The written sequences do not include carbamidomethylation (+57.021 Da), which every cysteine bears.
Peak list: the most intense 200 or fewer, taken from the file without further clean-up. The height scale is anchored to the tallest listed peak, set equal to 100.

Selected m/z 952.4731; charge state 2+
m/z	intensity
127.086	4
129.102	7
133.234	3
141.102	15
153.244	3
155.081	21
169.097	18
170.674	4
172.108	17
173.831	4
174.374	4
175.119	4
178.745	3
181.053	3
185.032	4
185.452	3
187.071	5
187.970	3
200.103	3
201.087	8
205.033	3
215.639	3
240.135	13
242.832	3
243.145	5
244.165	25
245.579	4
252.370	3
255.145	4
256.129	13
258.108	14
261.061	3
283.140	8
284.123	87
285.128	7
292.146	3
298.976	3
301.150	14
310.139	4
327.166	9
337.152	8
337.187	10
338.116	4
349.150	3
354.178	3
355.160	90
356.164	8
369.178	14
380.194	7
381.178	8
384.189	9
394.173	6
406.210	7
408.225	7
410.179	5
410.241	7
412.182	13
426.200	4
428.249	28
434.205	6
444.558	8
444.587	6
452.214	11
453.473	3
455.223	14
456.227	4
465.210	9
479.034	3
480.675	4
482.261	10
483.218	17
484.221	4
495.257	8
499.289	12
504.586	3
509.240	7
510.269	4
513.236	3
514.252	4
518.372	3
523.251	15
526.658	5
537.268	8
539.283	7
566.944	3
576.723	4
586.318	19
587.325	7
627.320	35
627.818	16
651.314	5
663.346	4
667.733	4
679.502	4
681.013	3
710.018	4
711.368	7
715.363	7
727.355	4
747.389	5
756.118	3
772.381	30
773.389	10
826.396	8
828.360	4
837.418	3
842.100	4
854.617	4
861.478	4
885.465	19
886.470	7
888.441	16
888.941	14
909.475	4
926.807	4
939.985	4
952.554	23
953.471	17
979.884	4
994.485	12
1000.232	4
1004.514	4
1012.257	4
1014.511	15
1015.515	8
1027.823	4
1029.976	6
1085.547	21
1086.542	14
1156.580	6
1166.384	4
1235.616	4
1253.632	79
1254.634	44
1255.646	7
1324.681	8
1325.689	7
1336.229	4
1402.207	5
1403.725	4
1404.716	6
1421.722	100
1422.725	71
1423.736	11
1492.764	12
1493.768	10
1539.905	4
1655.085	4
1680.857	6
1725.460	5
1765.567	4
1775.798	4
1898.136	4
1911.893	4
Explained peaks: y15 = 1421.722; internal-APGE = 355.160; internal-PGE = 284.123; y13 = 1253.632; y15+i = 1422.725; y13+i = 1254.634; y13^2 = 627.320; y8 = 772.381; y4 = 428.249; y2 = 244.165; internal-PG = 155.081; y11 = 1085.547; y9 = 885.465; y6 = 586.318; internal-AP = 169.097; b6 = 483.218; y13^2+i = 627.818; y19^2 = 888.441; internal-PGEAPA = 523.251; internal-AP-CO = 141.102; y10 = 1014.511; y19^2+i = 888.941; internal-GEA = 258.108; internal-EAPA = 369.178; a6 = 455.223; y11+i = 1086.542; b5 = 412.182; internal-APA = 240.135; internal-SAP = 256.129; y16 = 1492.764; y5 = 499.289; y15+2i = 1423.736; internal-PGEAP = 452.214; y8+i = 773.389; y5-NH3 = 482.261; internal-APAP = 337.187; y16+i = 1493.768; b6-H2O = 465.210; a5 = 384.189; y10+i = 1015.515; internal-PAPAAE = 537.268; y14 = 1324.681; internal-APGE+i = 356.164; b4 = 283.140; internal-EA = 201.087; internal-PAAELG = 539.283; y7 = 715.363; y15^2 = 711.368; y14+i = 1325.689; y4-H2O = 410.241; y9+i = 886.470; internal-PAPAA = 408.225; internal-PGE+i = 285.128; y13+2i = 1255.646; y6+i = 587.325; y1-H2O = 129.102; y15-H2O+i = 1404.716; b5-H2O = 394.173; y12 = 1156.580; internal-GE = 187.071; b8 = 651.314; b6+i = 484.221; internal-PG-CO = 127.086; a6+i = 456.227; y13-H2O = 1235.616; y15-H2O = 1403.725; a4 = 255.145
Assignment: GAPGEAPAPAAELGESAPSPK (confidence 99%)
Modifications: none
Formula: C82H130N22O30
Monoisotopic mass: 1902.9323 Da
Backbone bonds with an ion: 16 of 20
Protein match: Myosin-binding protein C, cardiac-type (MYBPC3, Q14896)
Location: 115-135
Stretches of unproven order: G1-A2, P3-G4, P18-S19, P20-K21

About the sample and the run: The sample was taken from Homo sapiens. The sample: clinical group: histologically normal; time: adult; material: heart; extract: basic reversed-phase peptide fractionation; method: basic reversed-phase fractionation, LTQ Orbitrap Elite; fraction: 10. Fragmentation type: HCD.